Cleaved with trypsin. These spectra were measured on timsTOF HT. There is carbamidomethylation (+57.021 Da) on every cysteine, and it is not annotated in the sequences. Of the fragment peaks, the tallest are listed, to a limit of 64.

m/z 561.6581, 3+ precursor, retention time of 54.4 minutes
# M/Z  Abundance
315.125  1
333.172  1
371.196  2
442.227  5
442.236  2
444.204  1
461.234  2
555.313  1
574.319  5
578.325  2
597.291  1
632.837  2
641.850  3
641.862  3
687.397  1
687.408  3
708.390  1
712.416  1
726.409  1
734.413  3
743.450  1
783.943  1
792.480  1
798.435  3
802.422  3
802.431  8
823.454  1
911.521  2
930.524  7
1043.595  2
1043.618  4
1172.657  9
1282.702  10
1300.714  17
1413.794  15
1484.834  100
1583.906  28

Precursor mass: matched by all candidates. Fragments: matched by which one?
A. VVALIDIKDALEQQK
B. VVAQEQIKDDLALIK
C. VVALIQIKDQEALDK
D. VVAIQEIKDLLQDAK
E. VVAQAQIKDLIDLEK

Selected: D, VVAIQEIKDLLQDAK. Totals of matched b and y ions: 4 for A, 3 for B, 4 for C, 12 for D and 3 for E.

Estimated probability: 99%
Ion assignments:
m/z 333.17: y(3) +DAK
m/z 461.23: y(4) +Q
m/z 574.32: y(5) +L
m/z 687.41: y(6) +L
m/z 802.43: y(7) +D
m/z 930.52: y(8) +K
m/z 1043.62: y(9) +I
m/z 1172.66: y(10) +E
m/z 1300.71: y(11) +Q
m/z 1413.79: y(12) +I
m/z 1484.83: y(13) +A
m/z 1583.91: y(14) +V
m/z 444.20: y(4)-NH3
m/z 578.33: y(10)-NH3^2
m/z 1282.70: y(11)-H2O
m/z 641.85: y(11)-H2O^2
m/z 734.41: y(13)-NH3^2
m/z 783.94: y(14)-NH3^2
m/z 371.20: internal IQE
m/z 442.23: internal AIQE